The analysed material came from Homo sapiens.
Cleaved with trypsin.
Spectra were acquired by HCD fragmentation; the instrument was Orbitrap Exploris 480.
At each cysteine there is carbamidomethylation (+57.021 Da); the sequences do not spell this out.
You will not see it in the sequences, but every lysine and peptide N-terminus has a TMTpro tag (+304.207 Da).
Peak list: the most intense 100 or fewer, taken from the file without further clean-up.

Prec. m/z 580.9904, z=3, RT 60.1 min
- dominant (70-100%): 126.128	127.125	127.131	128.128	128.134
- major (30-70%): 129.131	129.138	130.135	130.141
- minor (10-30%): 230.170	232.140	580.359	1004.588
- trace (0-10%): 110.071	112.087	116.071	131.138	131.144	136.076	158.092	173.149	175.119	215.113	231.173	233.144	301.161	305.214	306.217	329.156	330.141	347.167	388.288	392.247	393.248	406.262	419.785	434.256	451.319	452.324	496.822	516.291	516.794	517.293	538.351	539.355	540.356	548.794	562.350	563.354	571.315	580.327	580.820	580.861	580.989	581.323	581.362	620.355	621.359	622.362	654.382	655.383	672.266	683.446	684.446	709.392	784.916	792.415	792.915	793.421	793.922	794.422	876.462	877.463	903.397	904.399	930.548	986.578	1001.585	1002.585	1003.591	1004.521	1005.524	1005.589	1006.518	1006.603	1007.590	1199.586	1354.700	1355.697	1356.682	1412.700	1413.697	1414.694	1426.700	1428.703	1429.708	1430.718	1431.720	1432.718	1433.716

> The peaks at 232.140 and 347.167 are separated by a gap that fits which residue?
A gap of 115.027 fits asparagine (N) with deamidation, residue mass 115.027.

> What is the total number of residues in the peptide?
Residue count: 10.

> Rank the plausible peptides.
TKPGICEN(deam)GR [0.99]

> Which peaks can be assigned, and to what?
y1: 175.12
y2: 232.14
y3: 347.17
y8: 903.40
b1: 406.26
b2 2+: 419.79
b4 2+: 496.82
y1-NH3: 158.09
y2-NH3: 215.11
y3-H2O: 329.16
y3-NH3: 330.14
precursor 3+: 580.99
internal-PGICEN(deam): 672.27
imm R-NH3: 112.09
tag ion: 305.21
reporter: 126.13
reporter: 127.13
reporter: 127.13
reporter: 128.13
reporter: 128.13
reporter: 129.13
reporter: 129.14
reporter: 130.14
reporter: 130.14
reporter: 131.14
reporter: 131.14
y2 13C: 233.14
tag ion 13C: 306.22
precursor 3+ 13C: 581.32
y8 13C: 904.40

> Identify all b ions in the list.
b1, b2 and b4.

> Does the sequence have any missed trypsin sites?
Missed cleavages: none.

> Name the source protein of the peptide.
Fibrillin-1 (FBN1, P35555), residues 2297 to 2306 (not unique: other genes encoding it, 1).